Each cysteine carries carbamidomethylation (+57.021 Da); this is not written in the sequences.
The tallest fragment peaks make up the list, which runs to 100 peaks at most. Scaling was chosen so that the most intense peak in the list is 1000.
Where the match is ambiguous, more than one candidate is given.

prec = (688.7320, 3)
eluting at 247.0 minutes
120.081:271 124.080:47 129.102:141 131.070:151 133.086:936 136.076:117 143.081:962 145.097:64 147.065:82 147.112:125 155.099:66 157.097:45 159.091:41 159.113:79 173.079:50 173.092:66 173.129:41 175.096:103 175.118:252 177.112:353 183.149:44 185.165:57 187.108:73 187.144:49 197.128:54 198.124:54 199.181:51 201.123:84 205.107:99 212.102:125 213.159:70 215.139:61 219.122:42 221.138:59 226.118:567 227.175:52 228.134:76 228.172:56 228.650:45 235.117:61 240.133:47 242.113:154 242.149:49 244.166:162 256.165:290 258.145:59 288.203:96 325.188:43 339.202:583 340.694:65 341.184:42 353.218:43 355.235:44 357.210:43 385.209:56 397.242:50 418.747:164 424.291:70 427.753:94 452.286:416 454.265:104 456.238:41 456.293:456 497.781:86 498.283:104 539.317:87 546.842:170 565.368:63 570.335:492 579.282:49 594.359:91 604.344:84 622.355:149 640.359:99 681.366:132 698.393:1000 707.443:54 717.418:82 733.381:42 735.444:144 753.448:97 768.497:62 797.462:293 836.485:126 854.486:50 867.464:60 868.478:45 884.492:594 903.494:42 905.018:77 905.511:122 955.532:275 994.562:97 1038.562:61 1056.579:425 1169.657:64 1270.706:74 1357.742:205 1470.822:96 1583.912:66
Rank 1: [+43.0058]-VLPQLISTITASVQNPALR
Confidence in the match: good
Modifications: carbamylation on the N-terminus
Molecular formula: C91H158N26O28
Calculated monoisotopic mass: 2063.1739 Da
Bond coverage: 17 of 18
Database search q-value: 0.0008
Order not fixed by the main ion series: P16-A17
Fragment matches:
mz,ion
143.081,b1
145.097,internal TA-CO
159.113,internal SV-CO
173.092,internal TA
173.129,internal IS-CO
175.118,y1
187.108,internal SV
187.144,internal TI-CO
197.128,internal TI-H2O
198.124,internal PQ-CO
199.181,internal LI-CO
201.123,internal IS
212.102,internal NP
215.139,internal TI
226.118,internal PQ
227.175,internal LI
228.134,internal VQ
228.172,a2
228.650,y4 2+
240.133,internal ASV-H2O
242.149,internal QL
256.165,b2
258.145,internal ASV
288.203,y2
339.202,internal LPQ
341.184,y6-NH3 2+
353.218,b3
355.235,internal QLI
452.286,internal LPQL
456.293,y4
539.317,internal PQLIS
570.335,y5
594.359,b5
681.366,y6-NH3
698.393,y6
707.443,b6
797.462,y7
867.464,y8-NH3
884.492,y8
905.018,y17 2+
905.511,y17 2+ M+1
955.532,y9
1038.562,y10-H2O
1056.579,y10
1169.657,y11
1270.706,y12
1357.742,y13
1470.822,y14
1583.912,y15

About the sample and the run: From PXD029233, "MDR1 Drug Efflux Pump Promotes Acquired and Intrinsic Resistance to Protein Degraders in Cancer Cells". The sample was taken from Homo sapiens. Recorded for this sample: strain: SUM159; material: cancer cells; resistance: MZ1-resistant; extract: total proteome. The proteins were cleaved with trypsin. Fragmentation used: HCD.